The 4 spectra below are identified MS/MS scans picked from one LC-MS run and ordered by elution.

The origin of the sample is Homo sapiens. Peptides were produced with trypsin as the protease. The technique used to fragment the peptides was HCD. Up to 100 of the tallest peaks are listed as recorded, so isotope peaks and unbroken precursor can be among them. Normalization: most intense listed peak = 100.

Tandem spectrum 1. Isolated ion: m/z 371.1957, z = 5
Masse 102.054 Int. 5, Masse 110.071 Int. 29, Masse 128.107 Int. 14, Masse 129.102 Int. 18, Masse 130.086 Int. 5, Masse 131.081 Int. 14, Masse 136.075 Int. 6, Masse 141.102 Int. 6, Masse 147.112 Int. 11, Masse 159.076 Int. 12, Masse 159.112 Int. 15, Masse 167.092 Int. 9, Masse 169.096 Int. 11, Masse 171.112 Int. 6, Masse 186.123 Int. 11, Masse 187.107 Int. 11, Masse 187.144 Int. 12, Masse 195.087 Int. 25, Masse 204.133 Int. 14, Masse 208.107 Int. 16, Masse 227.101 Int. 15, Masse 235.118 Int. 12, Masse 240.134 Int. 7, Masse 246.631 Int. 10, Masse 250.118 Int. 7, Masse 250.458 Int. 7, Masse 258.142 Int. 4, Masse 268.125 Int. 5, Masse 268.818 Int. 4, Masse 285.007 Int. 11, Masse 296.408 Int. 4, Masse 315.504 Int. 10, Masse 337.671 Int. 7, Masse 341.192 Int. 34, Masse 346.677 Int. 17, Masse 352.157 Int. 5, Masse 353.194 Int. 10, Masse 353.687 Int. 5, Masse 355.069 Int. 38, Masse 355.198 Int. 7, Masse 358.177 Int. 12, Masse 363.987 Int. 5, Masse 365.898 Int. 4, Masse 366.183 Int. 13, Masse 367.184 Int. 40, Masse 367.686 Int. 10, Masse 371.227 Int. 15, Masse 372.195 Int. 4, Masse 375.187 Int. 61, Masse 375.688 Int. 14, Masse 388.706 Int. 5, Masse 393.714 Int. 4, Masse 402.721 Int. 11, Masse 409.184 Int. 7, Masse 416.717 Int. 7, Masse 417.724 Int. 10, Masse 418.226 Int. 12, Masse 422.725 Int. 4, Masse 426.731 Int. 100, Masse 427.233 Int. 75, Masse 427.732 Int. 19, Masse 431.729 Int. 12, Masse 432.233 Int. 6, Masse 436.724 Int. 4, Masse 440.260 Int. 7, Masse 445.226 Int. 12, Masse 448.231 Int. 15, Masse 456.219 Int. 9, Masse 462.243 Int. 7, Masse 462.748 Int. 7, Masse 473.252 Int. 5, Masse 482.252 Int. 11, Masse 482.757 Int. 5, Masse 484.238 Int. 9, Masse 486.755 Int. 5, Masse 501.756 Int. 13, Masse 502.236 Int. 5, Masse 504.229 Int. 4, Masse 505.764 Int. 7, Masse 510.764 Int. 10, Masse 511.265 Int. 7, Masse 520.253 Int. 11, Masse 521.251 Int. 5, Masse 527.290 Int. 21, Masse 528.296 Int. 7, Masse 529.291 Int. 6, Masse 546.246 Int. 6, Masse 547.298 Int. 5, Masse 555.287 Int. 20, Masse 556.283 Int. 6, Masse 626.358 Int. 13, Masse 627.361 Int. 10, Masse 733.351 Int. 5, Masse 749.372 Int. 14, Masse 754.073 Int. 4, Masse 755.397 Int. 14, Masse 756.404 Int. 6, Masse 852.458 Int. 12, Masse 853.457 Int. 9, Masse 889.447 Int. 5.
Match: [+42.0106]-DKPHVNVGTIGHVDHGK [very strong, 99%]
Molecular formula: C80H126N26O25
Explained intensity: 43%
Bonds covered: 12 of 16
Peak assignments:
y(7)²⁺: 375.19
b(6)²⁺: 367.18
y(3): 341.19
imm. H: 110.07
y(5): 555.29
y(1)-H2O: 129.10
y(6)²⁺: 346.68
int PHVN: 448.23
int VGTI: 371.23
y(2): 204.13
y(7): 749.37
y(7)²⁺ M+1: 375.69
y(10)-H2O²⁺: 501.76
y(7)-H2O²⁺: 366.18
y(8)²⁺: 431.73
b(8)²⁺: 445.23
b(6)-H2O²⁺: 358.18
y(1): 147.11
y(2)-H2O: 186.12
y(2)-NH3: 187.11
y(9)²⁺: 482.25
b(4): 520.25
b(6)²⁺ M+1: 367.69
y(10)²⁺: 510.76
y(4): 456.22
b(7)²⁺: 416.72
int GHVD: 409.18
y(7)³⁺: 250.46
y(10)²⁺ M+1: 511.27
y(6)-H2O²⁺: 337.67
a(3): 355.20
y(8)²⁺ M+1: 432.23
b(8): 889.45
y(1)-NH3: 130.09
b(2)-H2O: 268.13
b(6): 733.35
int PHVNV: 547.30
y(9)-H2O²⁺: 473.25
y(9)²⁺ M+1: 482.76
b(4)-H2O: 502.24
a(2): 258.14
y(8)-H2O²⁺: 422.73

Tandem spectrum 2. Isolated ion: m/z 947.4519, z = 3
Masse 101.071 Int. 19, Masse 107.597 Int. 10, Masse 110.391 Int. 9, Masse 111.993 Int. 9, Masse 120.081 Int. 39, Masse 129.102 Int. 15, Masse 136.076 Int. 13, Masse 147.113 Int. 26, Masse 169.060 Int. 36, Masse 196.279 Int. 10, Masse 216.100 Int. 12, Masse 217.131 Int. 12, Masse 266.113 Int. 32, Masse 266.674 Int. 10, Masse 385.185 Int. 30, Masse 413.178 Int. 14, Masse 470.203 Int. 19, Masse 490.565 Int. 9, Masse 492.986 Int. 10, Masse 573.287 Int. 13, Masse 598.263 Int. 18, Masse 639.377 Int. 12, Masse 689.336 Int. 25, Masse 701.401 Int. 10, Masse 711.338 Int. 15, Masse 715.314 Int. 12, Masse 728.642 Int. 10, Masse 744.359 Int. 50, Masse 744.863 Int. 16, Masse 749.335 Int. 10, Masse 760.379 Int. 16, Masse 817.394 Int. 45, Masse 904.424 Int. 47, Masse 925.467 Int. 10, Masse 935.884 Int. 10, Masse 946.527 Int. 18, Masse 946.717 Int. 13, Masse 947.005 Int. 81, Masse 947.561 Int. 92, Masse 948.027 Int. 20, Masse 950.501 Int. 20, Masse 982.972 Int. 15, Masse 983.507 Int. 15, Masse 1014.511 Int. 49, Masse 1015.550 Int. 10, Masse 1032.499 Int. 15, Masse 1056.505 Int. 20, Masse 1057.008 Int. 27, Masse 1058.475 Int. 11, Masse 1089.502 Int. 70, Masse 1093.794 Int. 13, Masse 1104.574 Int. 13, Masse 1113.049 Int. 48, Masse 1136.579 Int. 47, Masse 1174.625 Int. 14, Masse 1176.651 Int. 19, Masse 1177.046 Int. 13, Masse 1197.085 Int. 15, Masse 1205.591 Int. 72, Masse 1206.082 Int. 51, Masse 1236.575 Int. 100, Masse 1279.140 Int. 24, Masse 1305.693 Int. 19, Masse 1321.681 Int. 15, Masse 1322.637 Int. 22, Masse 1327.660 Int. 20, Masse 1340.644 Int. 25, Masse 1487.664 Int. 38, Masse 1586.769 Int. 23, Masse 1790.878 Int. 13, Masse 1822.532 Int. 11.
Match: [+42.0106]-SGPFGQIFRPDNFVFGQSGAGNNWAK [very strong, 99%]
Molecular formula: C130H182N36O37
Explained intensity: 58%
Bonds covered: 13 of 25
Peak assignments:
y(12): 1236.58
y(22)²⁺: 1205.59
y(11): 1089.50
y(22)²⁺ M+1: 1206.08
b(13)-H2O²⁺: 744.36
b(9)-H2O: 1014.51
y(20)²⁺: 1113.05
y(9): 904.42
y(8): 817.39
imm. F: 120.08
b(2)-H2O: 169.06
b(3)-H2O: 266.11
y(19)²⁺ M+1: 1057.01
y(1): 147.11
b(12)-H2O: 1340.64
y(6): 689.34
b(14)-H2O: 1586.77
y(19)²⁺: 1056.51
y(24)²⁺: 1327.66
b(5)-H2O: 470.20
imm. Q: 101.07
b(6)-H2O: 598.26
b(13)-H2O²⁺ M+1: 744.86
y(7): 760.38
y(18)²⁺: 982.97
y(1)-H2O: 129.10
y(10): 1032.50
y(22)-NH3²⁺: 1197.09
b(7)-H2O: 711.34
b(4)-H2O: 413.18
b(16)-H2O: 1790.88
int QS: 216.10

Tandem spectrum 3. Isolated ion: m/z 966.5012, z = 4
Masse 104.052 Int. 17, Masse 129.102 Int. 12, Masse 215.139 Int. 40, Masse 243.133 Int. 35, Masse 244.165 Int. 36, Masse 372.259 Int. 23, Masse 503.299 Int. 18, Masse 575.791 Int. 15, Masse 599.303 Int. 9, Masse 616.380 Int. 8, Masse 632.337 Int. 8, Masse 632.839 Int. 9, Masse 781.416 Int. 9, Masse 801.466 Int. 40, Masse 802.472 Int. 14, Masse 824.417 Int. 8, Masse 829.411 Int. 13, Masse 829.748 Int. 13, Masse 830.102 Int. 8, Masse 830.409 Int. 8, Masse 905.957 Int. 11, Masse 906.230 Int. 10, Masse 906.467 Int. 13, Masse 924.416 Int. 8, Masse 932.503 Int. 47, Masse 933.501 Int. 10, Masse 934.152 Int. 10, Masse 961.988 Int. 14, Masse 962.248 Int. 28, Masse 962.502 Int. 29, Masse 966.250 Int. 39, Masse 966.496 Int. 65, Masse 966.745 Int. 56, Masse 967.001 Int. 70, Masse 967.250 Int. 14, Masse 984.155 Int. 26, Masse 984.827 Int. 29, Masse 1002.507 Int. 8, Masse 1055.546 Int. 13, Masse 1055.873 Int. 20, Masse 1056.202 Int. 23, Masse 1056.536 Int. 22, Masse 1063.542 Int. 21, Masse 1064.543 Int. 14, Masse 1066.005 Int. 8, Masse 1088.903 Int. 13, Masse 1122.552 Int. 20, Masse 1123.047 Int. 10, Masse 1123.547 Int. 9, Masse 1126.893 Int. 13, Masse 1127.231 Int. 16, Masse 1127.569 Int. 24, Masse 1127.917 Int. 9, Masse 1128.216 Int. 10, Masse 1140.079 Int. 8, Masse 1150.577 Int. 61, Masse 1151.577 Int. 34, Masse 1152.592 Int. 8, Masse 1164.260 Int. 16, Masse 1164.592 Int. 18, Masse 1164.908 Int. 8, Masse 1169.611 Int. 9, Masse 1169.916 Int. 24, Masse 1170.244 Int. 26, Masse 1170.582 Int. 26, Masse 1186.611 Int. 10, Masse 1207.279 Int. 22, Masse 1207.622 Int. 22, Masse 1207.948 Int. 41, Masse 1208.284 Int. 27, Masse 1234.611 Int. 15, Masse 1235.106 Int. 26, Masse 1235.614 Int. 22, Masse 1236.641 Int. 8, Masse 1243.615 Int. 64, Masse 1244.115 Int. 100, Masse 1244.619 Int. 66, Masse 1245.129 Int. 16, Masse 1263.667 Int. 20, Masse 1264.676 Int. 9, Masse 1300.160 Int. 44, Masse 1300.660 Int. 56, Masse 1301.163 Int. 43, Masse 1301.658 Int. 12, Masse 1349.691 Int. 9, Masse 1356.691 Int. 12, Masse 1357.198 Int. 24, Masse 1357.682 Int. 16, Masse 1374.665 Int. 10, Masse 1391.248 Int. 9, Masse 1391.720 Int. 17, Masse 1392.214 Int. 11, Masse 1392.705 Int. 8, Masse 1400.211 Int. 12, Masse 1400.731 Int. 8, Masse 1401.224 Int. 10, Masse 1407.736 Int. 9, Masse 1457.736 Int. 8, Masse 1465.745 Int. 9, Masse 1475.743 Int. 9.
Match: EIIQDVTLHDLDVANARPQGGQDILSMMGQLMKPK via the M+1 peak [strong, 90%]
Molecular formula: C165H277N47O53S3
Explained intensity: 79%
Bonds covered: 16 of 34
Peak assignments:
b(23)²⁺ M+1: 1244.12
precursor⁴⁺ M+3: 967.00
b(23)²⁺ M+2: 1244.62
precursor⁴⁺ M+1: 966.50
b(23)²⁺: 1243.62
y(10): 1150.58
b(24)²⁺ M+1: 1300.66
precursor⁴⁺ M+2: 966.75
y(8): 932.50
b(24)²⁺: 1300.16
b(24)²⁺ M+2: 1301.16
y(33)³⁺ M+2: 1207.95
a(2): 215.14
y(7): 801.47
precursor⁴⁺: 966.25
y(2): 244.17
b(2): 243.13
y(10) M+1: 1151.58
y(33)³⁺ M+3: 1208.28
y(27)³⁺: 984.16
b(23)-NH3²⁺: 1235.11
y(31)³⁺ M+2: 1127.57
b(25)²⁺ M+1: 1357.20
y(29)³⁺ M+2: 1056.20
y(3): 372.26
y(33)³⁺: 1207.28
b(23)-NH3²⁺ M+1: 1235.61
y(29)³⁺ M+3: 1056.54
y(33)³⁺ M+1: 1207.62
y(9): 1063.54
y(29)³⁺ M+1: 1055.87
y(11): 1263.67
y(4): 503.30
b(32)³⁺ M+1: 1164.59
b(26)-NH3²⁺: 1391.72
imm. M: 104.05
b(32)³⁺: 1164.26
y(31)³⁺ M+1: 1127.23
b(23)²⁺ M+3: 1245.13
y(10)²⁺: 575.79
b(23)-H2O²⁺: 1234.61
y(7) M+1: 802.47
precursor-NH3⁴⁺: 961.99
y(9) M+1: 1064.54
y(31)³⁺: 1126.89
b(23)³⁺ M+1: 829.75
y(29)³⁺: 1055.55
b(23)³⁺: 829.41
y(1)-H2O: 129.10
b(25)²⁺: 1356.69
b(26)²⁺: 1400.21
b(24)²⁺ M+3: 1301.66
b(26)-NH3²⁺ M+1: 1392.21
b(12)-H2O: 1374.67
y(8) M+1: 933.50
y(27)²⁺: 1475.74
b(27)²⁺: 1465.75
b(7)-H2O: 781.42
b(5): 599.30
y(25)²⁺: 1349.69
y(11)²⁺ M+1: 632.84
y(11) M+1: 1264.68
y(11)²⁺: 632.34
y(5): 616.38
b(26)-NH3²⁺ M+2: 1392.71

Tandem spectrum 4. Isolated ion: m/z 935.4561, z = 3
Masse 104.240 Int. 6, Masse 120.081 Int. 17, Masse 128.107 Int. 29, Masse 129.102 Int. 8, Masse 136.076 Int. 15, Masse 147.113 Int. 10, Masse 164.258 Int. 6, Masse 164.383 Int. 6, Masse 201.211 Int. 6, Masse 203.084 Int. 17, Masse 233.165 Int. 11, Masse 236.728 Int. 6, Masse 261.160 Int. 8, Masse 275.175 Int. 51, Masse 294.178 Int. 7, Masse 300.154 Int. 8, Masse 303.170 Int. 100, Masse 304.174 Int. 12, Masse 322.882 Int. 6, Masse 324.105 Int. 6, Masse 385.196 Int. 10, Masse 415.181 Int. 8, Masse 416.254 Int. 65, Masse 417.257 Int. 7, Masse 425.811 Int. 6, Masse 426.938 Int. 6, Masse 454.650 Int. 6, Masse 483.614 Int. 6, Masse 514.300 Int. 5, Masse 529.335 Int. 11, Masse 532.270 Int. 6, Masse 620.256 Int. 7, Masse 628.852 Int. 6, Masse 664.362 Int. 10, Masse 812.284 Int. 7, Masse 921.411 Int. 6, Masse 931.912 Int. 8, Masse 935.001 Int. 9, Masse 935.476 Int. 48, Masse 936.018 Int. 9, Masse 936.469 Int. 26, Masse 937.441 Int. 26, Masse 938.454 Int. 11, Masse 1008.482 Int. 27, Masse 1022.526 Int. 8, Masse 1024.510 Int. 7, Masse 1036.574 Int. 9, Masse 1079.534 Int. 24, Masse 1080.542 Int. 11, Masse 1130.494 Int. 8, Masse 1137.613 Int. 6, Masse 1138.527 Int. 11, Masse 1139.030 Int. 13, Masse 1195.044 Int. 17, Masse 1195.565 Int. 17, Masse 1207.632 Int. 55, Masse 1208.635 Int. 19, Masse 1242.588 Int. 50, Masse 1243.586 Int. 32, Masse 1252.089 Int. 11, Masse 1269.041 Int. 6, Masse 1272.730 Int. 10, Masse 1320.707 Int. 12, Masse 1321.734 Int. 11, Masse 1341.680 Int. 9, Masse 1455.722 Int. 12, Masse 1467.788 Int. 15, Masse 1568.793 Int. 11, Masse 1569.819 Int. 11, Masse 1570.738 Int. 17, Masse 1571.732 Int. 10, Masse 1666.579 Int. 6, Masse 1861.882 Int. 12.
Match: [+42.0106]-LFLLADEVYQDNVYAAGSQFHSFK [very strong, 99%]
Molecular formula: C131H186N30O39
Explained intensity: 57%
Bonds covered: 13 of 23
Peak assignments:
b(2): 303.17
b(3): 416.25
a(2): 275.18
y(11): 1242.59
y(11) M+1: 1243.59
a(1): 128.11
y(9): 1008.48
y(8): 937.44
y(10): 1079.53
imm. F: 120.08
y(14): 1570.74
y(21)²⁺: 1195.04
imm. Y: 136.08
y(20)²⁺ M+1: 1139.03
b(2) M+1: 304.17
y(16): 1861.88
y(13): 1455.72
b(4): 529.34
int FL-CO: 233.17
y(20)²⁺: 1138.53
y(10) M+1: 1080.54
y(1): 147.11
y(14) M+1: 1571.73
y(12): 1341.68
y(1)-H2O: 129.10
int LAD: 300.15
int FL: 261.16
int ADEV: 415.18
y(2): 294.18
b(3) M+1: 417.26